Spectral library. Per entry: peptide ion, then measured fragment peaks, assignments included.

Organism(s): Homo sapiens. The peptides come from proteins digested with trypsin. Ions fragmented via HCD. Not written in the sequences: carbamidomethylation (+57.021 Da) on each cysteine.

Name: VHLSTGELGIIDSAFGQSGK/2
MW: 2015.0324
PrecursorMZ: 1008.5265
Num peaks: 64
101.071 5 immonium Q
110.071 18 immonium H
120.081 7 immonium F
129.102 17 y1-H2O+
130.086 6 y1-NH3+
147.113 6 y1+
159.092 10
166.061 26
209.139 11 a2+
220.108 23
237.135 100 b2+
251.150 6 int. HL
283.176 6
291.165 14 y3+
303.101 11
339.202 13
350.219 60 b3+
402.167 14
437.251 10 b4+
476.245 15 y5+
489.201 5
497.286 20
520.286 6 b5-H2O+
568.323 6
595.324 8 b6+
623.316 20 y6+
671.264 5
702.387 11
724.364 13 b7+
742.295 15
768.437 9
781.378 21 y8+
837.442 25 b8+
838.434 5
867.494 10
894.456 11 b9+
896.406 24 y9+
938.531 13
958.996 19 y19++
959.474 15
990.518 5
999.519 6 parent-H2O++
1000.005 12 parent-NH3++
1010.489 12
1026.982 11
1040.564 25
1041.022 5
1041.548 20
1070.480 9
1085.597 11
1086.617 6
1161.081 10
1172.570 19
1179.598 29 y12+
1182.623 5
1257.555 11
1292.678 10 y13+
1478.720 12 y15+
1479.741 13
1579.759 12
1580.794 5
1666.828 22 y17+
1779.886 14 y18+
1780.881 16 y18+ isotope
Chance of being right: 0.99

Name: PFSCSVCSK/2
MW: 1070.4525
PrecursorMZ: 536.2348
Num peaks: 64
110.072 9
120.081 14 immonium F
120.166 10
129.103 11 y1-H2O+
130.087 4 y1-NH3+
133.043 7 immonium C(cam)
136.076 9
145.061 1
147.113 8 y1+
149.045 8
157.097 1
167.056 24
168.056 1
175.119 2
178.065 3
207.113 2 int. FS-CO
216.134 1 y2-H2O+
217.134 82 a2+
223.065 6
225.043 2
234.145 12 y2+
235.109 3 int. FS
237.135 1
239.096 12
239.118 1
240.096 3
241.093 1
244.094 2
245.129 28 b2+
248.070 6 int. SC
249.160 5
251.149 1
280.015 3
281.050 8
284.010 2
297.083 1
299.062 100
307.144 2
317.092 4 int. SCS-H2O
332.160 7 b3+
334.178 1
335.102 3 int. SCS
344.977 10
347.138 3 int. CSV
359.029 14
376.165 2 y3-H2O+
394.176 30 y3+
415.038 31
416.158 5
434.172 3 int. SCSV
454.972 2
465.959 1
478.972 4
493.246 8 y4+
503.109 7
579.226 1 b5+
580.278 10 y5+
660.282 3 b6-H2O+
740.308 15 y6+
809.329 4 y7-H2O+
827.340 69 y7+
837.321 1
956.399 3 y8-H2O+
974.410 32 y8+
Chance of being right: 0.99

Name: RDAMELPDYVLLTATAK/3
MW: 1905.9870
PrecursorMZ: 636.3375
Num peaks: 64
102.055 23 immonium E
110.072 12
120.081 58
129.103 29 y1-H2O+
130.087 17 y1-NH3+
133.086 32
136.076 100 immonium Y
141.103 16
147.113 31 y1+
157.134 13
169.098 16
169.134 13
173.128 15
175.119 13
183.149 16
185.092 12 int. PD-CO
185.129 11
187.144 57 int. LT-CO
191.118 13
197.129 14 int. LT-H2O
199.180 14
200.140 13 y2-H2O+
201.124 64 y2-NH3+
204.134 16
213.087 48 int. PD
215.139 20 int. LT
219.114 15
229.118 36
238.119 18
256.129 24
319.196 16 y3+
327.202 14
337.186 19
351.176 12
376.144 18
475.216 12 int. PDYV
491.211 18
491.281 45 y5+
538.303 13
551.211 15
571.266 14
596.331 11 y11++
603.258 85 b5+
604.367 42 y6+
622.249 21
638.346 11
688.346 18 a6+
701.349 32
706.392 21
716.340 94 b6+
717.449 73 y7+
751.287 14
785.424 14
816.517 25 y8+
817.390 19
835.436 14
866.319 49
914.473 16
916.531 35
928.420 73 b8+
979.397 24
1043.502 12
1091.483 35 b9+
1190.557 14 b10+
Chance of being right: 0.99